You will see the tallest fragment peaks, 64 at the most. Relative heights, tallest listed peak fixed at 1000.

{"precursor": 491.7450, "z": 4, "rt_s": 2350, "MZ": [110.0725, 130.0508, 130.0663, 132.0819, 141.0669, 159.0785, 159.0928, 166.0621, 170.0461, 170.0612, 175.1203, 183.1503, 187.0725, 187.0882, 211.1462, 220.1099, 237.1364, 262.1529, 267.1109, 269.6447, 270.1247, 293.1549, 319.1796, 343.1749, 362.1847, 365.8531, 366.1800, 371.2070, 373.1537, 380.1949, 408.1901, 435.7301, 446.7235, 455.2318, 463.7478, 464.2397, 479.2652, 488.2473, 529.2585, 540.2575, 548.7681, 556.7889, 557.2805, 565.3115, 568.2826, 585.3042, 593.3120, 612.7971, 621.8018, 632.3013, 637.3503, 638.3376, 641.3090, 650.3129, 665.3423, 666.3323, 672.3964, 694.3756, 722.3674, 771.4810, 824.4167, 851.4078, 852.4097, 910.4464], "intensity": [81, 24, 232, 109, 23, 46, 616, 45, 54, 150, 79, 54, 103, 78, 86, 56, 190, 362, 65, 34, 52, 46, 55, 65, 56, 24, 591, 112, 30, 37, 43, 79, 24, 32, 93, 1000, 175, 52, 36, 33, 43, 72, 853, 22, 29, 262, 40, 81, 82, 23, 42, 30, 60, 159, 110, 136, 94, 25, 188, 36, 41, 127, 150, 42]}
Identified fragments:
  110.0725 H immonium
  159.0785 int(GE-CO)
  159.0928 W immonium
  175.1203 y1
  187.0725 int(GE)
  237.1364 b2
  262.1529 y2
  267.1109 int(HE)
  293.1549 y5++
  343.1749 int(GQ[Deamidated]R)
  362.1847 int(HEL-H2O)
  366.1800 b3
  371.2070 y6++
  373.1537 int(WGE)
  380.1949 int(HEL)
  435.7301 y7++
  455.2318 y8-H2O++
  464.2397 y8++
  479.2652 b4
  488.2473 y4
  529.2585 int(WGQ[Deamidated]R)
  548.7681 y9-NH3++
  557.2805 y9++
  568.2826 y5-NH3
  585.3042 y5
  612.7971 y10-H2O++
  621.8018 y10++
  637.3503 a5
  641.3090 y11-H2O++
  650.3129 y11++
  665.3423 b5
  694.3756 a6
  722.3674 b6
  851.4078 b7
  910.4464 y8-NH3
Best match: VHELWGEWGQ[Deamidated]RPPESR - 99%
Explained intensity: 76%
Bonds covered: 13 of 15
Measured neutral mass: 1962.951 Da
Residues the ladder does not order: V1-H2, P13-E14

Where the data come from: Origin (species): Homo sapiens. Proteolytic enzyme: trypsin. The fragmentation method was HCD.